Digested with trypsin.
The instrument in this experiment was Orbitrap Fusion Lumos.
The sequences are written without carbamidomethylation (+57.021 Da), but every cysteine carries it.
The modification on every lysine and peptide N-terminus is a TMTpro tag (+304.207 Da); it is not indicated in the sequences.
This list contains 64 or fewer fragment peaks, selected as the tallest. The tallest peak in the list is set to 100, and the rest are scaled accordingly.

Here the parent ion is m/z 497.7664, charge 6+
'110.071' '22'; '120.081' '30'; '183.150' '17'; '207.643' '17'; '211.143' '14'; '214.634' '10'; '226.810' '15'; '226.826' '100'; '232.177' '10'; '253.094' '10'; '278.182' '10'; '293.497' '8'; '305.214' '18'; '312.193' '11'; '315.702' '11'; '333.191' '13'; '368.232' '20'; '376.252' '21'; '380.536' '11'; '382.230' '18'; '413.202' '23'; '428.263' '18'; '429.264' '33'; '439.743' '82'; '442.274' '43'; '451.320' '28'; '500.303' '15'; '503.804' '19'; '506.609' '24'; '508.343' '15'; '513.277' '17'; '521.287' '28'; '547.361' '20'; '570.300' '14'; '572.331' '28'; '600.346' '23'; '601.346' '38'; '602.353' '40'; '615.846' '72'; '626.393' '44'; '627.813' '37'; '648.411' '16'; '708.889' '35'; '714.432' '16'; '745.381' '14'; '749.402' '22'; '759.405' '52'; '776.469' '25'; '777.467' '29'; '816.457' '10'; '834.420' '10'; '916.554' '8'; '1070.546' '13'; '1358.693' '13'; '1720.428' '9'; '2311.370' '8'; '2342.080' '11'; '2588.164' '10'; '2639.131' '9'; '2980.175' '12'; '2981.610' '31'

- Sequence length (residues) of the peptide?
  20 residues.

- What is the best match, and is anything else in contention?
  HIAHDFNDPLTWSHNRVEGK - confident, 99%

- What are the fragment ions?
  {"110.071": "Imm-H", "120.081": "Imm-F", "183.150": "int PL-CO", "211.143": "int PL", "253.094": "int HD", "278.182": "b2^2+", "293.497": "b5^3+", "305.214": "tag ion", "312.193": "int PLT", "380.536": "b7^3+", "382.230": "b4^2+", "439.743": "b5^2+", "442.274": "b1", "451.320": "y1", "503.804": "y6^2+", "506.609": "y10^3+", "508.343": "y2", "513.277": "b6^2+", "570.300": "b7^2+", "572.331": "y7^2+", "615.846": "y8^2+", "626.393": "b3", "627.813": "b8^2+", "708.889": "y9^2+", "759.405": "y10^2+"}

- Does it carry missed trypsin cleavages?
  Number missed: 1, directly after R16.